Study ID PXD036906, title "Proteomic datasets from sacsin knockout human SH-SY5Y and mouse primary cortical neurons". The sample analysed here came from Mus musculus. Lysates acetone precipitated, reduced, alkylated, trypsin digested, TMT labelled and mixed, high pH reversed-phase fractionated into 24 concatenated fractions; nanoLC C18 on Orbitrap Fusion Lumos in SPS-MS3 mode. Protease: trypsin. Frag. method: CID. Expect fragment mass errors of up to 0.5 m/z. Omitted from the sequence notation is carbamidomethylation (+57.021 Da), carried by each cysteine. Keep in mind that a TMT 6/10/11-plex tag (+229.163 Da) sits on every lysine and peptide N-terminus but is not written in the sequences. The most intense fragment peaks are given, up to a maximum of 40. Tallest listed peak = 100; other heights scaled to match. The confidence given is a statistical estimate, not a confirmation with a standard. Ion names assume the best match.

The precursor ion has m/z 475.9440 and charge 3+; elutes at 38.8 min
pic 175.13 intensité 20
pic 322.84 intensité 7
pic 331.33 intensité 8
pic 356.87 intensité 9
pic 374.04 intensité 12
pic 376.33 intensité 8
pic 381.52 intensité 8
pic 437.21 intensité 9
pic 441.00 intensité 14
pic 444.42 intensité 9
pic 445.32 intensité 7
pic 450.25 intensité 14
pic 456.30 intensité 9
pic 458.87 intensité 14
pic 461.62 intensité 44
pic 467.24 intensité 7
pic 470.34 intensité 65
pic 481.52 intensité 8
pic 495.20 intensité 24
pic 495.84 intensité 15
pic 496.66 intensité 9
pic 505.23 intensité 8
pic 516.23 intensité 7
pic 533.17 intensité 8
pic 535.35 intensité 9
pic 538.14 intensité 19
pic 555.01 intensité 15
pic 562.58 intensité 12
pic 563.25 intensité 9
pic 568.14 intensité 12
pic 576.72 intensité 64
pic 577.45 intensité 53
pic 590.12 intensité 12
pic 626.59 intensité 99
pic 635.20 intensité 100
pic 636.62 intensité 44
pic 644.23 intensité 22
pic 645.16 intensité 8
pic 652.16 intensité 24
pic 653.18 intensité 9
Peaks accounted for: 175.13 -> y1 +R, 437.21 -> y3 +YV, 538.14 -> y4 +T, 652.16 -> y5 +N, 533.17 -> b2 +RF, 331.33 -> b3++ +Q, 495.20 -> b6++ +INT, 576.72 -> b7++ +Y, 626.59 -> b8++ +V, 516.23 -> b2-NH3, 644.23 -> b3-NH3, 505.23 -> a2, 645.16 -> b3-NH3 M+1, 653.18 -> y5 M+1
Plausible peptides:
1. RFQINTYVR	99%
Modified residues: only the fixed ones | Calculated monoisotopic mass: 1424.8091 Da | Precursor error: +0.7 ppm | Intensity explained: 39% | Backbone bonds with an ion: 7 of 8 | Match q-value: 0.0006 | Species: Mus musculus | Precursor neutral mass: 1424.810 Da